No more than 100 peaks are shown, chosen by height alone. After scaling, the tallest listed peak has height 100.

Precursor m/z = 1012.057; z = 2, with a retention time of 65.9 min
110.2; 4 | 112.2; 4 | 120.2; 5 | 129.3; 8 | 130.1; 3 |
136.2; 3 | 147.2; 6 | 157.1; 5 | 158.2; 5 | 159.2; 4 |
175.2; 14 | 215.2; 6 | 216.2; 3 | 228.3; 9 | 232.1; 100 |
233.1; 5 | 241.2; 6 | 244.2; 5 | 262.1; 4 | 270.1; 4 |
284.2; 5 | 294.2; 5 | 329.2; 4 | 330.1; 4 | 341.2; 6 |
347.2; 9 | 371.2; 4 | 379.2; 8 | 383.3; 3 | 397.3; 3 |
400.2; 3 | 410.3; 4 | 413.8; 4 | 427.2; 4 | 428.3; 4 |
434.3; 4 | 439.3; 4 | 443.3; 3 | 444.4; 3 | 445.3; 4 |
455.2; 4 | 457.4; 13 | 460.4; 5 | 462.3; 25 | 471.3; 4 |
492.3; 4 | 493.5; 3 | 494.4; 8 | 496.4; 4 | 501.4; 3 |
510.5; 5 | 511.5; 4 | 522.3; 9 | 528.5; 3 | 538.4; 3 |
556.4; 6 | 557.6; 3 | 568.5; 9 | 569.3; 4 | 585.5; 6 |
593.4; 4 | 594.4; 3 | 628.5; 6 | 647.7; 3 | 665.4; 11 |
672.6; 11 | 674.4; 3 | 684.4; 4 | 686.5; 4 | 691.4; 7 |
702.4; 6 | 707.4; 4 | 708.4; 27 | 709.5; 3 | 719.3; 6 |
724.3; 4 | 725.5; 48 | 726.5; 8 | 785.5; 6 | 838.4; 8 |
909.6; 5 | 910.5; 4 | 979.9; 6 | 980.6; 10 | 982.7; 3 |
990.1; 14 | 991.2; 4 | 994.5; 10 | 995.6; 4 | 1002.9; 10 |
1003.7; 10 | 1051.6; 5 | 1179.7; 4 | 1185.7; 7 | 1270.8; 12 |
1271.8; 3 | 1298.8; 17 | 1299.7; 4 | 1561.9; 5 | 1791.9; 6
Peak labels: 232.1 y2; 725.5 y7; 708.4 y7-17; 462.3 b4; 1298.8 b13; 175.2 y1; 1270.8 a13; 1002.9 precursor-18(2+); 980.6 y10; 522.3 b10(2+); 347.2 y3; 726.5 y7 iso1; 838.4 y8; 1185.7 b12; 1791.9 b18; 215.2 y2-17; 628.5 y6; 157.1 y1-18; 909.6 y9; 1561.9 y16; 1051.6 y11; 120.2 F immonium; 460.4 y4; 445.3 b4-17; 330.1 y3-17; 707.4 y7-18; 910.5 y9 iso1; 1179.7 y12; 329.2 y3-18; 1299.7 b13 iso1; 434.3 a4; 709.5 y7-17 iso1; 443.3 y4-17
Suggested sequence: GFTRPTAIQAAAIPPALDGR (99%)
Explained intensity: 53% | Backbone bonds with an ion: 12 of 19 | Measured neutral mass: 2022.099 Da | Order not fixed by the main ion series: G1-R4, P5-I8, P15-A16

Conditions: The sample under study is from Salmonella phage SPN3US. Conditions of this sample: material: cells; medium: M9CA medium with glucose. Digestion enzyme: trypsin. The experiment used Orbitrap Fusion Lumos as its mass spectrometer. MS2 resolution: low (0.5 m/z tolerance).